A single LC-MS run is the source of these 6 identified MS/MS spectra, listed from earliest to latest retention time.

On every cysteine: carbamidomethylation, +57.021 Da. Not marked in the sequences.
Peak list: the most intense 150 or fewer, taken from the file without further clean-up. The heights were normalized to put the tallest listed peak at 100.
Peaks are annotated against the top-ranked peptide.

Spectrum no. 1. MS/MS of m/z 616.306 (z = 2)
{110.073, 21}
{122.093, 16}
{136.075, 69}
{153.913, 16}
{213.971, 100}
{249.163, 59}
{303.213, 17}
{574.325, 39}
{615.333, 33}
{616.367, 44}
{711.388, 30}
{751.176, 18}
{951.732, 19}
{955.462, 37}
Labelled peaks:
- 303.213: y2
- 574.325: y5
- 711.388: y6
- 955.462: y8
- 249.163: a2
- 110.073: Imm-H
- 136.075: Imm-Y
Putative peptide: YLDEHGVDRK, probability 0.90

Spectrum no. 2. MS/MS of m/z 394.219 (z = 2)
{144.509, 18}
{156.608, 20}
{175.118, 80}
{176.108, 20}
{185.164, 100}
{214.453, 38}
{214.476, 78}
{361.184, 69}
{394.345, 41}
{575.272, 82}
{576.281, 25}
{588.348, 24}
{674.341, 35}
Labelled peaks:
- 175.118: y1
- 361.184: y3
- 575.272: y5
- 674.341: y6
- 185.164: a2
- 576.281: y5 iso1
Putative peptide: IVVDGER, probability 0.98

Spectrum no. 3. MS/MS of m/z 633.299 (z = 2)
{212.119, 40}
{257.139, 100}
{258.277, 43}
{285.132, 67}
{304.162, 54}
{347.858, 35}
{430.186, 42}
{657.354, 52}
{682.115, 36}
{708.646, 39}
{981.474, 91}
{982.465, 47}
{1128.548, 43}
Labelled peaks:
- 304.162: y2
- 981.474: y8
- 1128.548: y9
- 285.132: b2
- 430.186: b3-H2O
- 257.139: a2
Putative peptide: HFYSQAVEER, probability 0.90

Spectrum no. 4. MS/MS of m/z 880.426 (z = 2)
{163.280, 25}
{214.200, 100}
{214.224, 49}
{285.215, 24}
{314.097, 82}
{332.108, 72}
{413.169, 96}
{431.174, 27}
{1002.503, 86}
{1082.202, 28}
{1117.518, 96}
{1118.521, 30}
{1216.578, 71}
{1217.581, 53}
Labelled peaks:
- 1002.503: y11
- 1117.518: y12
- 1216.578: y13
- 332.108: b3
- 431.174: b4
- 314.097: b3-H2O
- 413.169: b4-H2O
- 1118.521: y12 iso1
- 1217.581: y13 iso1
Putative peptide: DDTVIVDGGGTAEAVANR, probability 0.90

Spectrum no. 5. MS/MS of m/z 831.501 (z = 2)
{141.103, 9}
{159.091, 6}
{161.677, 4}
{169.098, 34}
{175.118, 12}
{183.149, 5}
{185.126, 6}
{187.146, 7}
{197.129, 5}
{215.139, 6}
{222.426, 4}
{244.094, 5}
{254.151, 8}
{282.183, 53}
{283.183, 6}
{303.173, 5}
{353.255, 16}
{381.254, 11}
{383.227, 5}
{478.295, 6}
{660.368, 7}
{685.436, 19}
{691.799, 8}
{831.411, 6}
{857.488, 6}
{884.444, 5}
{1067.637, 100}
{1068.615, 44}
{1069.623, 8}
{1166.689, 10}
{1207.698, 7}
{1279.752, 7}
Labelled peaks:
- 175.118: y1
- 685.436: y7
- 857.488: y9
- 1067.637: y11
- 1166.689: y12
- 1279.752: y13
- 215.139: b2
- 383.227: b4
- 197.129: b2-H2O
- 478.295: b5-H2O
- 187.146: a2
- 141.103: int(PA-CO)
- 169.098: int(PA)
- 282.183: int(PAL)
Putative peptide: LTPALVPLGDGVLAAVR, probability 0.90

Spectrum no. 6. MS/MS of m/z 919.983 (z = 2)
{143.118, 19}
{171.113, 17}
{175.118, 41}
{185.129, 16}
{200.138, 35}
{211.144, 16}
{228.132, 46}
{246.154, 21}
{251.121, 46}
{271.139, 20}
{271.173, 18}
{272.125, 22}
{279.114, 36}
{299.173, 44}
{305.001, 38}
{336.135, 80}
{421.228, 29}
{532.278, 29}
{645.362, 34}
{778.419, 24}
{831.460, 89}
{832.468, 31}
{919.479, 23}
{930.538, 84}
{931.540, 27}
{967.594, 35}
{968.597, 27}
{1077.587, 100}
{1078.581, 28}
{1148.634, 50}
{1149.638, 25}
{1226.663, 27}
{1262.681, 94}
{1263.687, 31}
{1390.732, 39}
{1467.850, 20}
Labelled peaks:
- 175.118: y1
- 532.278: y5
- 645.362: y6
- 831.460: y8
- 930.538: y9
- 1077.587: y10
- 1148.634: y11
- 1262.681: y12
- 1390.732: y13
- 279.114: b2
- 336.135: b3
- 251.121: a2
- 143.118: int(GI-CO)
- 171.113: int(GI)
- 185.129: int(LA)
- 832.468: y8 iso1
- 931.540: y9 iso1
- 1078.581: y10 iso1
- 1149.638: y11 iso1
- 1263.687: y12 iso1
Putative peptide: MFGIQNAFVSVLAQGTR, probability 0.99

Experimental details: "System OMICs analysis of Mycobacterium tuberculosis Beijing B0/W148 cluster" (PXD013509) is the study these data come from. The sample derives from Mycobacterium tuberculosis. Sample details: material: cells; medium: Middlebrook 7H9 with OADC; extract: whole-cell lysate, in-gel trypsin digest. The digestion used trypsin. Acquisition instrument: Q Exactive.